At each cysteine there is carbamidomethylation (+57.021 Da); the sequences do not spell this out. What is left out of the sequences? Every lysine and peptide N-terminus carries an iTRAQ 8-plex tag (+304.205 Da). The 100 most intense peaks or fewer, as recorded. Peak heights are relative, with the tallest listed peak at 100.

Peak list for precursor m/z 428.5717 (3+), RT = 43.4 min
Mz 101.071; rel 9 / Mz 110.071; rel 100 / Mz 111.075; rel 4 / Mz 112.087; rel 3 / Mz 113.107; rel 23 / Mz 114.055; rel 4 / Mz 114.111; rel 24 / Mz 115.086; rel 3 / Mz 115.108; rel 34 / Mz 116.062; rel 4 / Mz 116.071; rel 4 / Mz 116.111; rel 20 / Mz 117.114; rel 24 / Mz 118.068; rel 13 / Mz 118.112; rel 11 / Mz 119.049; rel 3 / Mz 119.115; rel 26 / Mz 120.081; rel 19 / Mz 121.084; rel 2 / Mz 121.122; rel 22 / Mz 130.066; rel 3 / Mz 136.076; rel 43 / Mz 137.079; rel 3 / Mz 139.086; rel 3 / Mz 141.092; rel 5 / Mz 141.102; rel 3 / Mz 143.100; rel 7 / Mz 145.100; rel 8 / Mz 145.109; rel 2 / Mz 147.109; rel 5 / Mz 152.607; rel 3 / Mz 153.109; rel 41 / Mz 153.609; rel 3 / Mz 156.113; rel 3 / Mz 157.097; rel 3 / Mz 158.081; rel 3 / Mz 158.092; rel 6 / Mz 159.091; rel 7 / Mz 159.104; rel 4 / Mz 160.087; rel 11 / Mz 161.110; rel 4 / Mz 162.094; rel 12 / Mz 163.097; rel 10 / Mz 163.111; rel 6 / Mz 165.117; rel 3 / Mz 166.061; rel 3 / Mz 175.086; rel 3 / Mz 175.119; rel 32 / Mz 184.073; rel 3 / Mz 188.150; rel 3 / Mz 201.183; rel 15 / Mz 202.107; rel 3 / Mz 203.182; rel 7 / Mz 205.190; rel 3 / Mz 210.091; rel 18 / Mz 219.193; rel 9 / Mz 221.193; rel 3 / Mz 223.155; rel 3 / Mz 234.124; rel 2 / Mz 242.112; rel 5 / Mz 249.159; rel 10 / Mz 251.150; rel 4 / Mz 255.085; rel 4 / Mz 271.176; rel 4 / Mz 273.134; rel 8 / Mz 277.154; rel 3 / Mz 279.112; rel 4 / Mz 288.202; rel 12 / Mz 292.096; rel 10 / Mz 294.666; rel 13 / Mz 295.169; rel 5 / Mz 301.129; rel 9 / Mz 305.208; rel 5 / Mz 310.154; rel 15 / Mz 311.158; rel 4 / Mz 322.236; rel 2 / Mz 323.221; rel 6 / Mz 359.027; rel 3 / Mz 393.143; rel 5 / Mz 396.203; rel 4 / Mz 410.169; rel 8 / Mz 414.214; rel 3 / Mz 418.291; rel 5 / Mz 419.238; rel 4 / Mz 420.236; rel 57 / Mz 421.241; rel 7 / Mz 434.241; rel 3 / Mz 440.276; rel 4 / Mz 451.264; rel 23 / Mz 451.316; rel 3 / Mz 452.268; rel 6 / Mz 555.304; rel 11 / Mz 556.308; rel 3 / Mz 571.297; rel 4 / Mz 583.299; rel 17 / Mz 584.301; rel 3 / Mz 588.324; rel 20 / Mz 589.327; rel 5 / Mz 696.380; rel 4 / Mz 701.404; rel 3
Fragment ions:
y1 +R: 175.119
y2 +I: 288.202
y3 +Y: 451.264
y4 +H: 588.324
y4(2+): 294.666
y5 +L: 701.404
b1 +D: 420.236
b2 +Y: 583.299
b3 +L: 696.380
b6(2+) +HYI: 555.304
y1-17: 158.092
y2-17: 271.176
y3-17: 434.241
y4-17: 571.297
int LH-28: 223.155
int YL-28: 249.159
int LH: 251.150
int HY-28: 273.134
int YL: 277.154
int HY: 301.129
int YLH: 414.214
H immonium: 110.071
R-17 immonium: 112.087
Y immonium: 136.076
reporter ion: 113.107
reporter ion: 114.111
reporter ion: 115.108
reporter ion: 116.111
reporter ion: 117.114
reporter ion: 118.112
reporter ion: 119.115
reporter ion: 121.122
H immonium M+1: 111.075
Y immonium M+1: 137.079
y4(2+) M+1: 295.169
b1 M+1: 421.241
y3 M+1: 452.268
b2 M+1: 584.301
y4 M+1: 589.327
Proposed peptide: DYLHYIR
Match confidence: very strong
Alternative assignments: none
Mods: only the fixed ones
Chemical formula: C53[13C]7H90N15[15N]O15
Mass error: -3.4 ppm
Intensity explained: 62%
Organism: Homo sapiens
Residues the ladder does not order: none

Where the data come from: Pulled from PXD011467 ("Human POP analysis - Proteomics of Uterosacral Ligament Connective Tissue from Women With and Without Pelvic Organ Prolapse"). Biological source: Homo sapiens. Experimental condition: material: uterosacral ligament connective tissue. The digestion used trypsin. The experiment used Q Exactive as its mass spectrometer.